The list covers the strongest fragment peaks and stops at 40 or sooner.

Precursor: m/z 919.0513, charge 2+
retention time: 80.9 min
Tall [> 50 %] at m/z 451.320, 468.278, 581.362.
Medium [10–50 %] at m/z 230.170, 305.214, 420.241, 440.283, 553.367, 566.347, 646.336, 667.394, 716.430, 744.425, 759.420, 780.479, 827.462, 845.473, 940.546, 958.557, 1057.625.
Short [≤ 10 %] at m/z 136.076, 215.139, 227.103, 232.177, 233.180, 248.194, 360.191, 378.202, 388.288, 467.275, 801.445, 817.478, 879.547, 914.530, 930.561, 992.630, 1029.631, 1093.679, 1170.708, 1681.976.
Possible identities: {"[TMTpro]-YLYTLVITDK[TMTpro]": 0.99}
PTMs: a TMTpro tag on the N-terminus and a TMTpro tag on K10 | Error: -0.7 ppm | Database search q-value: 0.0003
Peak labels:
136.08 → Y immonium
215.14 → internal TL
305.21 → cleaved tag
360.19 → internal LYT-H2O
378.20 → internal LYT
451.32 → y(1)
468.28 → b(1)
553.37 → a(2)
566.35 → y(2)
581.36 → b(2)
667.39 → y(3)
716.43 → a(3)
744.43 → b(3)
780.48 → y(4)
817.48 → a(4)
827.46 → b(4)-H2O
845.47 → b(4)
879.55 → y(5)
930.56 → a(5)
940.55 → b(5)-H2O
958.56 → b(5)
992.63 → y(6)
1029.63 → a(6)
1057.63 → b(6)
1093.68 → y(7)
1170.71 → b(7)

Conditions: Sample: Rattus norvegicus. Sample conditions: material: whole brain. Protease: trypsin. MS/MS on Orbitrap Fusion, fragmentation by HCD.